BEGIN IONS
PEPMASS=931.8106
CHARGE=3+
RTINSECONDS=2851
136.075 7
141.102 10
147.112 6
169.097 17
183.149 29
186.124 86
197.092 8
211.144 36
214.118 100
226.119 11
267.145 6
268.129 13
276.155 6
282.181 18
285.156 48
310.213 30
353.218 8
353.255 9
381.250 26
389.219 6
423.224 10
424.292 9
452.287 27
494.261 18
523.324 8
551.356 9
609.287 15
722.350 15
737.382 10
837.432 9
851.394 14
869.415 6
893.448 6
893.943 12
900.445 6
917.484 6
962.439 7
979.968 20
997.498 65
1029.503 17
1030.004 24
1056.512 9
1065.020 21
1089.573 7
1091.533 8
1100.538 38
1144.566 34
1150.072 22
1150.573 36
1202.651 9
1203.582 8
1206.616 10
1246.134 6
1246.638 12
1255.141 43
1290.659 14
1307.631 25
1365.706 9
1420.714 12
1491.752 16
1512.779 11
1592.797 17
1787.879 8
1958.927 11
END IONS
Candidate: NVAPLVAAVGDGHTALYFPYKDAFEK
Reliability: secure, 99%
Precursor error: -2.6 ppm | Cleavages seen: 22 of 25 | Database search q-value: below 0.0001 | Measured neutral mass: 2792.410 Da
Ions assigned:
136.08	Y immonium
141.10	int(AP-CO)
147.11	y1
169.10	int(AP)
183.15	int(PL-CO)
186.12	a2
197.09	b2-NH3
211.14	int(PL)
214.12	b2
267.15	b3-H2O
268.13	b3-NH3
276.16	y2
282.18	int(APL)
285.16	b3
310.21	int(PLV)
381.25	int(VAPL)
389.22	int(PYK)
423.22	y3
452.29	int(PLVAA)
494.26	y4
551.36	int(PLVAAV)
609.29	y5
722.35	int(PYKDAF)
737.38	y6
893.94	y15++
900.45	y7
979.97	y17++
997.50	y8
1029.50	y18++
1030.00	y18++ isotope
1056.51	y19-NH3++
1065.02	y19++
1091.53	y20-H2O++
1100.54	y20++
1144.57	y9
1150.07	y21++
1150.57	y21++ isotope
1206.62	y22++
1246.13	y23-H2O++
1246.64	y23-NH3++
1255.14	y23++
1290.66	y24++
1307.63	y10
1420.71	y11
1491.75	y12
1592.80	y13
1958.93	y17

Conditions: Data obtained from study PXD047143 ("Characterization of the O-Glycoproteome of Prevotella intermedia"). Sample: Prevotella intermedia ATCC 25611 = DSM 20706. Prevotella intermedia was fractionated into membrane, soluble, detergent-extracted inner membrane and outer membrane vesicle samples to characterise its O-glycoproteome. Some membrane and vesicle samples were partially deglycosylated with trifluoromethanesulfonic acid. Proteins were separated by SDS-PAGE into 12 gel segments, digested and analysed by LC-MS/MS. Recorded for this sample: strain: ATCC 25611. Digestion of the proteins employed trypsin. The mass spectrometer used for acquisition was Orbitrap Fusion Lumos.